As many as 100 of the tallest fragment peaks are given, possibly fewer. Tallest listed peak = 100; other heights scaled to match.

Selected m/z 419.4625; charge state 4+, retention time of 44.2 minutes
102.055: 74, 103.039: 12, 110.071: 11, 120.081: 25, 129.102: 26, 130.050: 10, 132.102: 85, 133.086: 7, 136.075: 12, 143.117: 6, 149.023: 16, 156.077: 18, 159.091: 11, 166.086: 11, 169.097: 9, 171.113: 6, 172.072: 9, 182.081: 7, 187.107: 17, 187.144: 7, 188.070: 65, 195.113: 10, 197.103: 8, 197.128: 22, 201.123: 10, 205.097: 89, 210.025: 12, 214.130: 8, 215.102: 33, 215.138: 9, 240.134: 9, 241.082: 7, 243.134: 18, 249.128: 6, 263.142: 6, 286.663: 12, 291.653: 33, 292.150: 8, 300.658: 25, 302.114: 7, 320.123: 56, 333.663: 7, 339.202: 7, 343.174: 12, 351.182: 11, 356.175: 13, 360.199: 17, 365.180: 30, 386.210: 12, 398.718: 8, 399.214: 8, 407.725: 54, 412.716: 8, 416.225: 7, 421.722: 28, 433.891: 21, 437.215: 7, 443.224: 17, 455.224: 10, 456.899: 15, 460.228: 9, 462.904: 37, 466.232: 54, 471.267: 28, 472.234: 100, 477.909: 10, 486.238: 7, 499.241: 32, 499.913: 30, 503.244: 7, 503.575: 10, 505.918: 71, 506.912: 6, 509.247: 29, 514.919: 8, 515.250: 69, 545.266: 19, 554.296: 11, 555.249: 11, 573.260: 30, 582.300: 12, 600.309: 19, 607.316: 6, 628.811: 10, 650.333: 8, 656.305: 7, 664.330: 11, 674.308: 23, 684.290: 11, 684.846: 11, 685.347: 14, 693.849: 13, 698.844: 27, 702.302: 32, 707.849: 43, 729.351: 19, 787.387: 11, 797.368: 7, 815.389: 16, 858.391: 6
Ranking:
  GREKEELEERASEL	0.99
Mods: none
Mass error: -0.7 ppm
Intensity explained: 36%
Cleavages seen: 11 of 13
From protein: F-box only protein 41 (FBXO41, Q8TF61)
Location: 259-272
Protein's organism: Homo sapiens
Order taken from the database: G1-R2, E9-R10
Fragment annotation:
472.234: b12+++
132.102: y1
102.055: immonium E
515.250: b13+++
707.849: b12++
291.653: b5-H2O++
365.180: b6++
471.267: b4
421.722: b7++
698.844: b12-H2O++
300.658: b5++
729.351: b6
600.309: b5
243.134: y2-H2O
443.224: b11+++
815.389: y7-H2O
356.175: b6-H2O++
582.300: b5-H2O
343.174: b3
664.330: b11++
628.811: b10++
412.716: b7-H2O++
214.130: b2
197.103: b2-NH3
486.238: b8++

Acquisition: Sampled organism(s): Homo sapiens. Experimental condition: material: prefrontal cortex, sarkosyl-insoluble filament extract; clinical group: FTLD-TDP type C; extract: sarkosyl-insoluble, chymotrypsin digest; fraction: 1. Protein cleavage by chymotrypsin. Measured on Q Exactive Plus (HCD).